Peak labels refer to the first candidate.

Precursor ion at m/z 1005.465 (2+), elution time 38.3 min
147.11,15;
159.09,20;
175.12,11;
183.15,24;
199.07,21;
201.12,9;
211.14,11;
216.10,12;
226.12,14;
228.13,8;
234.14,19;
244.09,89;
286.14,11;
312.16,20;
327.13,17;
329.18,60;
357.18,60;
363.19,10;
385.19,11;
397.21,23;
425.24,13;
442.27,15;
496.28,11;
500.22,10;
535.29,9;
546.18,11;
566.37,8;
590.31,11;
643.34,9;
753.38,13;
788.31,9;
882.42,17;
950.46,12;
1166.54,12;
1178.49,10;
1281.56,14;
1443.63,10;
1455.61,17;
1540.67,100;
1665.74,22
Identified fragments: 1540.67 y12 | 244.09 b3 | 329.18 a4 | 357.18 b4 | 183.15 int. IP-CO | 147.11 y1 | 753.38 y6 | 216.10 a3 | 286.14 int. GDL | 211.14 int. IP | 590.31 y5 | 1443.63 y11 | 363.19 y3 | 788.31 int. PC[Carbamidomethyl]NC[Carbamidomethyl]IE[Methyl] | 228.13 int. NI
Likeliest peptide: AGDLIPC[Carbamidomethyl]NC[Carbamidomethyl]IE[Methyl]YNITDK (unlikely, 25%) / another sequence or form (likely, 75%)
Precursor neutral mass: 2008.915 Da

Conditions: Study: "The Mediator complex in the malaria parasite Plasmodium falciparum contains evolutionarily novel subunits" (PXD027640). The sample was obtained from Plasmodium falciparum 3D7. Recorded for this sample: strain: 3D7; genotype: PfMed31 HA-tagged; treatment: bait: PfMed31-HA. Proteolysis was carried out with trypsin. MS used: Q Exactive.